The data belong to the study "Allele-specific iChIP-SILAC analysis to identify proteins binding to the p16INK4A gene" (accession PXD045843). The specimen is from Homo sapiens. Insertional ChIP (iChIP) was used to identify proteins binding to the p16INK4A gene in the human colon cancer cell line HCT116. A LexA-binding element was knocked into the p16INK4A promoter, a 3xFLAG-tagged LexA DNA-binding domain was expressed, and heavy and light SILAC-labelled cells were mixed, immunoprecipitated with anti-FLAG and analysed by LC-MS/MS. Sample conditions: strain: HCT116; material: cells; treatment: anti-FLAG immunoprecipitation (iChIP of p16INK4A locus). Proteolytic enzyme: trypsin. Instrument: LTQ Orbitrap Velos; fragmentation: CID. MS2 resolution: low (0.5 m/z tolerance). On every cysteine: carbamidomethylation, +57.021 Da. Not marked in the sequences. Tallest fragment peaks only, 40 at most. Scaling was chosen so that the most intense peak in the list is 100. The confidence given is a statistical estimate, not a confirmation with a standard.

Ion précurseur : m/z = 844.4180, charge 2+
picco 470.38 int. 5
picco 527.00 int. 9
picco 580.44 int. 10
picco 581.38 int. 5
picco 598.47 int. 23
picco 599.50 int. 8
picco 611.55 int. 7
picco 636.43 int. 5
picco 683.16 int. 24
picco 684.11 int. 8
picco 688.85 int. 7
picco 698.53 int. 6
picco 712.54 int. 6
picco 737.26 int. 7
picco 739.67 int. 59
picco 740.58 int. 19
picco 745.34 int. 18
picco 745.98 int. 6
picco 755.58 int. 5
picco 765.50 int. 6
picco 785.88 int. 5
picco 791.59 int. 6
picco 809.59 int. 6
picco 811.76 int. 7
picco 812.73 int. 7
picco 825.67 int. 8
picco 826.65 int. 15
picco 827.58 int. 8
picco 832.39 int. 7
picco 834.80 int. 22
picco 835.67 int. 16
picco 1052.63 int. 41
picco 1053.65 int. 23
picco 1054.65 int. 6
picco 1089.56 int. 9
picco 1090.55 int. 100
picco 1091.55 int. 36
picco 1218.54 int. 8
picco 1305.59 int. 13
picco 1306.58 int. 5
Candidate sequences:
1. VVLASQPDLECGFSR[Label:13C(6)15N(4)] - 99%
Modified residues: a heavy SILAC label on R15
Molecular formula: C66[13C]6H116N16[15N]4O24S
Calculated mass: 1686.8275 Da
Explained intensity: 52%
Bond coverage: 7 of 14
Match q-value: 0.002
Protein's organism: Homo sapiens
Neutral mass: 1686.821 Da
Order not shown by the fragments: P7-L9, C11-R15
Fragment matches:
* 1090.55 = y9
* 1052.63 = b10
* 1091.55 = y9 iso1
* 598.47 = b6
* 1053.65 = b10 iso1
* 745.34 = y13++
* 1305.59 = y11
* 580.44 = b6-H2O
* 599.50 = b6 iso1
* 1218.54 = y10
* 688.85 = y12++
* 765.50 = y6
* 1306.58 = y11 iso1
* 636.43 = y5
* 470.38 = b5